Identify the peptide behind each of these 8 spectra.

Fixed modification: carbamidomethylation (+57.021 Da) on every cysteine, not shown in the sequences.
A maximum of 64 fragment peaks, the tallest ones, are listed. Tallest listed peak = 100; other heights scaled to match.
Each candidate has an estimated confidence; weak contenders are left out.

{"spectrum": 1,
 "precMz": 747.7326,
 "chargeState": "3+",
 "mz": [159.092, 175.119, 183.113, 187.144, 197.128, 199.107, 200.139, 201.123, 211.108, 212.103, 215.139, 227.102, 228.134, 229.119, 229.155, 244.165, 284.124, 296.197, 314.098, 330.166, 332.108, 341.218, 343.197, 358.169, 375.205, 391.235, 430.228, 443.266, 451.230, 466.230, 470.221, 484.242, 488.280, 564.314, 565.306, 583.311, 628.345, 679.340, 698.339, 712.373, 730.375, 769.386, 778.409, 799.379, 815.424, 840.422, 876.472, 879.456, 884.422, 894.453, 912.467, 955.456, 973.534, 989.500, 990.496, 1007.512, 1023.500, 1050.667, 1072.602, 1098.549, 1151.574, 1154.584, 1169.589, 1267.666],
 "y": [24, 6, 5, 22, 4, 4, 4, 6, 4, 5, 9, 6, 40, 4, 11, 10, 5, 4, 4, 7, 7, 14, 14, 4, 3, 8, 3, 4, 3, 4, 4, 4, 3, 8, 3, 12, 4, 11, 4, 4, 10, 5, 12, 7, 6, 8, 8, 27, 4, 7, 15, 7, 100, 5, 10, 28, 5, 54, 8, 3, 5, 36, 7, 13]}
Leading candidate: TIDPGSVELWAVPEGSIVFPK 0.95
Annotation:
| m/z | ion |
|---|---|
| 159.092 | imm. W |
| 187.144 | a2 |
| 197.128 | b2-H2O |
| 215.139 | b2 |
| 244.165 | y2 |
| 284.124 | int(PEG) |
| 330.166 | b3 |
| 391.235 | y3 |
| 430.228 | y8-NH3++ |
| 466.230 | b5-H2O |
| 470.221 | int(PGSVE) |
| 484.242 | b5 |
| 583.311 | int(PGSVEL) |
| 799.379 | b8 |
| 876.472 | y8 |
| 894.453 | b9-H2O |
| 912.467 | b9 |
| 973.534 | y9 |
| 1072.602 | y10 |
| 1098.549 | b10 |
| 1151.574 | b11-H2O |
| 1169.589 | b11 |

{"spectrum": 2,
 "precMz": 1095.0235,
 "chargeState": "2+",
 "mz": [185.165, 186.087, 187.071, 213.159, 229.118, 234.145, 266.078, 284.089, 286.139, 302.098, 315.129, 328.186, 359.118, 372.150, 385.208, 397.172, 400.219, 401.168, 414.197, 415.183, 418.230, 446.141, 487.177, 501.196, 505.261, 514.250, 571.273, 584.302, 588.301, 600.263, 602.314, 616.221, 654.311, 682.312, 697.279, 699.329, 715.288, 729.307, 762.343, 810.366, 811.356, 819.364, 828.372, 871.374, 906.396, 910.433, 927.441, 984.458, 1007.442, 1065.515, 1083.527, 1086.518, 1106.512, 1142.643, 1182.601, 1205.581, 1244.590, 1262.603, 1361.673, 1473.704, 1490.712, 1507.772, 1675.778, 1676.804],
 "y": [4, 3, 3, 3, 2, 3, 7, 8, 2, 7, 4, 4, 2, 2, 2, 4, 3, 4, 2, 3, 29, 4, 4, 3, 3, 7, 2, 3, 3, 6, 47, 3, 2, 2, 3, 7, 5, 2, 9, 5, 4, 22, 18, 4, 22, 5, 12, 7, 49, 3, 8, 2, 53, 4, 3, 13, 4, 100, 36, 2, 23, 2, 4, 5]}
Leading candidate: VLDGEGQEVGVVTSGCPSPSSK 0.99
Annotation:
| m/z | ion |
|---|---|
| 185.165 | a2 |
| 186.087 | int(GQ) |
| 187.071 | int(GE) |
| 213.159 | b2 |
| 229.118 | int(LD) |
| 234.145 | y2 |
| 284.089 | int(DGE-H2O) |
| 286.139 | int(LDG) |
| 302.098 | int(DGE) |
| 315.129 | int(EGQ) |
| 328.186 | b3 |
| 359.118 | int(DGEG) |
| 372.150 | int(GEGQ) |
| 385.208 | b4 |
| 400.219 | y4-H2O |
| 414.197 | int(GQEV) |
| 415.183 | int(LDGE) |
| 418.230 | y4 |
| 505.261 | y5 |
| 514.250 | b5 |
| 571.273 | b6 |
| 584.302 | y6-H2O |
| 602.314 | y6 |
| 699.329 | b7 |
| 762.343 | y7 |
| 810.366 | b8-H2O |
| 819.364 | y8 |
| 828.372 | b8 |
| 906.396 | y9 |
| 927.441 | b9 |
| 984.458 | b10 |
| 1007.442 | y10 |
| 1065.515 | b11-H2O |
| 1083.527 | b11 |
| 1086.518 | precursor-NH3++ |
| 1106.512 | y11 |
| 1182.601 | b12 |
| 1205.581 | y12 |
| 1244.590 | y13-H2O |
| 1262.603 | y13 |
| 1361.673 | y14 |
| 1490.712 | y15 |

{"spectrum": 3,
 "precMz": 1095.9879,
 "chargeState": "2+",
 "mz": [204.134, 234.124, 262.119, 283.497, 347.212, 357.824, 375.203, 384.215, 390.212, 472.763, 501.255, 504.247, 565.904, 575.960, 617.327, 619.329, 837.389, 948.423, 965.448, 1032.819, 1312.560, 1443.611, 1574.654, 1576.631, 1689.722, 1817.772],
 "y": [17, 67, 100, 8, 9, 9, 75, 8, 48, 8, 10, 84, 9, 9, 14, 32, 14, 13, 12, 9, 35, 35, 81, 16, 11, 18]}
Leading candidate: NFIEIMMDTMQSMTQWGK 0.99
Annotation:
| m/z | ion |
|---|---|
| 204.134 | y2 |
| 234.124 | a2 |
| 262.119 | b2 |
| 347.212 | a3 |
| 375.203 | b3 |
| 390.212 | y3 |
| 504.247 | b4 |
| 617.327 | b5 |
| 619.329 | y5 |
| 837.389 | y7 |
| 948.423 | y8-NH3 |
| 965.448 | y8 |
| 1312.560 | y11 |
| 1443.611 | y12 |
| 1574.654 | y13 |

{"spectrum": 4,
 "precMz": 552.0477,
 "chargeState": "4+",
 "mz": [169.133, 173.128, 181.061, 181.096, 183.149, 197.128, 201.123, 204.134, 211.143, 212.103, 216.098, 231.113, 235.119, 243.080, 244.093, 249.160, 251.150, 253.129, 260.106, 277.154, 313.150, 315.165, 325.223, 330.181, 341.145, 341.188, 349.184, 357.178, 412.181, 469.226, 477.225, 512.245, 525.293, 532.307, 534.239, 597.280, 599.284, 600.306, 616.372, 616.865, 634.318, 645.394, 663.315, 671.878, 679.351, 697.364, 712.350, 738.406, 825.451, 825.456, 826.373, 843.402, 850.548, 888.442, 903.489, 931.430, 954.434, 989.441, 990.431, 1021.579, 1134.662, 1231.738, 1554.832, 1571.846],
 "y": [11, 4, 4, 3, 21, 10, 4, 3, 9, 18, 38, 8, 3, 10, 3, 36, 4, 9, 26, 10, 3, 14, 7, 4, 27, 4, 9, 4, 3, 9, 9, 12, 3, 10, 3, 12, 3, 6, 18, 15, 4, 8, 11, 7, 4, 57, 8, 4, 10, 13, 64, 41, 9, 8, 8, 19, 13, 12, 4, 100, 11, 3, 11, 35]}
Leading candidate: SQVFTAPNEPLPVKPSTAHGK 0.99
Annotation:
| m/z | ion |
|---|---|
| 204.134 | y2 |
| 216.098 | b2 |
| 315.165 | b3 |
| 325.223 | int(PVK) |
| 341.145 | int(PNE) |
| 341.188 | y3 |
| 349.184 | y7++ |
| 357.178 | int(PSTA) |
| 412.181 | int(APNE) |
| 600.306 | y6 |
| 634.318 | b6 |
| 671.878 | y13-H2O++ |
| 679.351 | y7-H2O |
| 697.364 | y7 |
| 825.456 | y8 |
| 1021.579 | y10 |
| 1134.662 | y11 |
| 1554.832 | y15-NH3 |
| 1571.846 | y15 |

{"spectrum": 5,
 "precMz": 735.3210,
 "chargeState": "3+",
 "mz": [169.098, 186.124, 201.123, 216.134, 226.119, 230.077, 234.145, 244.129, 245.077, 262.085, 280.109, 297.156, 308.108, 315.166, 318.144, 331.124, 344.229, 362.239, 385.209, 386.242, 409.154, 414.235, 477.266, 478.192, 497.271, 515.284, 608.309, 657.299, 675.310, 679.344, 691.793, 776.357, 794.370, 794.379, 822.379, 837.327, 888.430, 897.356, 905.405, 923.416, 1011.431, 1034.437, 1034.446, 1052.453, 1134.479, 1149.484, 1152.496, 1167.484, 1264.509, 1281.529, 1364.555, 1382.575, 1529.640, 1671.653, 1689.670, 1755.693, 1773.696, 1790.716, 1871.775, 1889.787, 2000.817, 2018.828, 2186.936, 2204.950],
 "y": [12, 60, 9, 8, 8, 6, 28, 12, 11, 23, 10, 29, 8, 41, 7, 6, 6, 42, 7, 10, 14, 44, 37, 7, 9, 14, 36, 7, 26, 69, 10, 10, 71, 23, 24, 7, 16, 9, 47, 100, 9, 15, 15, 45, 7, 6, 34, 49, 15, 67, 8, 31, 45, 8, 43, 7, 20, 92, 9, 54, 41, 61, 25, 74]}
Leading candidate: GKEVTCFTNDEEDAMDKSK 0.99
Annotation:
| m/z | ion |
|---|---|
| 169.098 | b2-NH3 |
| 186.124 | b2 |
| 201.123 | int(VT) |
| 216.134 | y2-H2O |
| 230.077 | int(ND) |
| 234.145 | y2 |
| 244.129 | int(DK) |
| 245.077 | int(DE) |
| 262.085 | int(TC) |
| 280.109 | int(CF-CO) |
| 297.156 | b3-H2O |
| 308.108 | int(CF) |
| 315.166 | b3 |
| 331.124 | int(TND) |
| 344.229 | y3-H2O |
| 362.239 | y3 |
| 386.242 | a4 |
| 409.154 | int(TCF) |
| 414.235 | b4 |
| 477.266 | y4 |
| 478.192 | int(FTND) |
| 497.271 | b5-H2O |
| 515.284 | b5 |
| 608.309 | y5 |
| 657.299 | b6-H2O |
| 675.310 | b6 |
| 679.344 | y6 |
| 691.793 | y12++ |
| 776.357 | y7-H2O |
| 794.370 | y7 |
| 822.379 | b7 |
| 1034.446 | y9-H2O |
| 1052.453 | y9 |
| 1134.479 | b10-H2O |
| 1152.496 | b10 |
| 1167.484 | y10 |
| 1264.509 | b11-NH3 |
| 1281.529 | b11 |
| 1364.555 | y12-H2O |
| 1382.575 | y12 |
| 1529.640 | y13 |
| 1671.653 | y14-H2O |
| 1689.670 | y14 |
| 1773.696 | y15-NH3 |
| 1790.716 | y15 |
| 1871.775 | y16-H2O |
| 1889.787 | y16 |
| 2000.817 | y17-H2O |
| 2018.828 | y17 |

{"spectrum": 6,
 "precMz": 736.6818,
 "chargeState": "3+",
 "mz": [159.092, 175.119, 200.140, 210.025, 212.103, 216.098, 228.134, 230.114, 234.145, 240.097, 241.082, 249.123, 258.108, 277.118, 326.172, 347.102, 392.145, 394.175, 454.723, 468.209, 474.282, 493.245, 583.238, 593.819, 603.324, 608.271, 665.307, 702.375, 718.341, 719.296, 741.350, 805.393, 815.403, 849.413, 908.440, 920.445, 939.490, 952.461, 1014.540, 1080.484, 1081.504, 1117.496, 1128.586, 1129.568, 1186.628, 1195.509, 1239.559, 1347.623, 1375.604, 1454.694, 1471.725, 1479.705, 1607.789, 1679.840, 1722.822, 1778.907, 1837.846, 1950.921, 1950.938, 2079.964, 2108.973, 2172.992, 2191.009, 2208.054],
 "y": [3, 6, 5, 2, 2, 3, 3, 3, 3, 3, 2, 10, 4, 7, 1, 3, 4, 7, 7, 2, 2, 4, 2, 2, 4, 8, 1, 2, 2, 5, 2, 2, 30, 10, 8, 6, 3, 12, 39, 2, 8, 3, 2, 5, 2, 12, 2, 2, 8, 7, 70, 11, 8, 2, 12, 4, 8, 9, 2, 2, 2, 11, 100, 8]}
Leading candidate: QEIDDKGNQVEHPDEWLR 0.99
Annotation:
| m/z | ion |
|---|---|
| 159.092 | imm. W |
| 175.119 | y1 |
| 230.114 | a2 |
| 240.097 | b2-H2O |
| 241.082 | b2-NH3 |
| 258.108 | b2 |
| 468.209 | b4-H2O |
| 474.282 | y3 |
| 583.238 | b5-H2O |
| 603.324 | y4 |
| 815.403 | y6 |
| 952.461 | y7 |
| 1081.504 | y8 |
| 1239.559 | b11-NH3 |
| 1479.705 | y12 |
| 1607.789 | y13 |
| 1722.822 | y14 |
| 1837.846 | y15 |
| 1950.938 | y16 |
| 2079.964 | y17 |

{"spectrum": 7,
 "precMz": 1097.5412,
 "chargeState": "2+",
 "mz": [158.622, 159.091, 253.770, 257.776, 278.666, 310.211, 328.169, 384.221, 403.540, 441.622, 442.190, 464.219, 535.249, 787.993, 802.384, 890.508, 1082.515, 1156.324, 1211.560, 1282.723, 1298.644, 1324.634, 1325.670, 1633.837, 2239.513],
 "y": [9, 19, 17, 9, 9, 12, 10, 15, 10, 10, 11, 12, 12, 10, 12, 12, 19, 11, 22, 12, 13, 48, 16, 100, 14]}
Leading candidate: WSWTPLVLEASEFLASDSR 0.90
Annotation:
| m/z | ion |
|---|---|
| 159.091 | imm. W |
| 442.190 | b3-H2O |
| 464.219 | y4 |
| 535.249 | y5 |
| 1082.515 | y10 |
| 1211.560 | y11 |
| 1324.634 | y12 |
| 1633.837 | y15 |

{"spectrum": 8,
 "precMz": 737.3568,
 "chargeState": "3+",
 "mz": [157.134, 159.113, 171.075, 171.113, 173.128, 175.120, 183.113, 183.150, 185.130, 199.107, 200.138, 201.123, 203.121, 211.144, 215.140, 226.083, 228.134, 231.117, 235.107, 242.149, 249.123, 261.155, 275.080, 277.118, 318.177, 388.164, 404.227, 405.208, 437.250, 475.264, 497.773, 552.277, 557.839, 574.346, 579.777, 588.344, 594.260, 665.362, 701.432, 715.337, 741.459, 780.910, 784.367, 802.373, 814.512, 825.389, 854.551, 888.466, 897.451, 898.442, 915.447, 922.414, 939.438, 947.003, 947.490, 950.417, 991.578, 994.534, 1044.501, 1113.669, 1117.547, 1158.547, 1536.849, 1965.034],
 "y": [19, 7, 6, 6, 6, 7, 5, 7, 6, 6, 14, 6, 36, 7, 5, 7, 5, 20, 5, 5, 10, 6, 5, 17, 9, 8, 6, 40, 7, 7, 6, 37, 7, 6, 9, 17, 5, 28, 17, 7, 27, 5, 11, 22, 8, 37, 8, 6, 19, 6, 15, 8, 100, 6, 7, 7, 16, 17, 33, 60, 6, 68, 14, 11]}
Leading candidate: SVLHYDSLENINCLFSGNK 0.98
Annotation:
| m/z | ion |
|---|---|
| 159.113 | a2 |
| 173.128 | int(SL-CO) |
| 183.113 | int(SL-H2O) |
| 200.138 | int(NI-CO) |
| 201.123 | int(SL) |
| 228.134 | int(NI) |
| 235.107 | int(FS) |
| 261.155 | y2 |
| 275.080 | int(NC) |
| 318.177 | y3 |
| 388.164 | int(INC) |
| 405.208 | y4 |
| 437.250 | b4 |
| 552.277 | y5 |
| 579.777 | b10++ |
| 665.362 | y6 |
| 715.337 | b6 |
| 784.367 | b7-H2O |
| 802.373 | b7 |
| 825.389 | y7 |
| 897.451 | b8-H2O |
| 915.447 | b8 |
| 922.414 | y8-NH3 |
| 939.438 | y8 |
| 1044.501 | b9 |
| 1158.547 | b10 |

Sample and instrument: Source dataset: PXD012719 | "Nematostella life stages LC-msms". organism=Nematostella vectensis. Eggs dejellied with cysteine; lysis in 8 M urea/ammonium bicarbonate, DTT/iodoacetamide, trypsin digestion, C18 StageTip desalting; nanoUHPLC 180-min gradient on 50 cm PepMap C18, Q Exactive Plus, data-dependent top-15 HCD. Digested with trypsin. Processing: isotope clusters collapsed and converted to charge 1; other peaks left as measured.